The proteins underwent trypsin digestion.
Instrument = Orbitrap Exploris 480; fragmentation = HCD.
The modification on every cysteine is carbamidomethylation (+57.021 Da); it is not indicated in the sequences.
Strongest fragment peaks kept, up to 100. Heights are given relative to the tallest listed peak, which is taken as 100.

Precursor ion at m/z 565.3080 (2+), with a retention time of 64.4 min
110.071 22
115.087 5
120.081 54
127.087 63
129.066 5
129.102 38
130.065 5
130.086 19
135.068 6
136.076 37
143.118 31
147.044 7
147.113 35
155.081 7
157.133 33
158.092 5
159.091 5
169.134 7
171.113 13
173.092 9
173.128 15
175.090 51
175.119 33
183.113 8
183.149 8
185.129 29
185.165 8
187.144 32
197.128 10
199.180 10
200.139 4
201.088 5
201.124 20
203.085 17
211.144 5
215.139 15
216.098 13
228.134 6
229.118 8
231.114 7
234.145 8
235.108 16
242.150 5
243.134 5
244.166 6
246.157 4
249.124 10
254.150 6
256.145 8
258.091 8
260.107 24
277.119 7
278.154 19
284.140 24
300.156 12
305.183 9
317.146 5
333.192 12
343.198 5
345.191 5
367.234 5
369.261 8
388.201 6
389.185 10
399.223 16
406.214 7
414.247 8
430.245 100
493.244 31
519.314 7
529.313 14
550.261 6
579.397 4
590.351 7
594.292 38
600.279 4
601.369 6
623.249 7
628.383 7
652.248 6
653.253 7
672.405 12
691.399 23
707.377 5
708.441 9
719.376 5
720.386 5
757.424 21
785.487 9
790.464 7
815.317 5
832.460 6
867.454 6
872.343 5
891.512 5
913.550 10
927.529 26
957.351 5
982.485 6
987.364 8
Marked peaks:
147.113  y1+
333.192  y2+
430.245  y3+
529.313  y4+
628.383  y5+
757.424  y6+
927.529  y8+
203.085  b2+
260.107  b3+
129.102  y1-H2O+
130.086  y1-NH3+
175.090  a2+
300.156  internal-GIE
399.223  internal-GIEV
159.091  imm. W
Rank 1: AMGIEVVPWK (99%)
Mods: none
Elemental formula: C53H84N12O13S
Calculated monoisotopic mass: 1128.6002 Da
Cleavages seen: 8 of 9
Precursor neutral mass: 1128.601 Da
Stretches of unproven order: A1-M2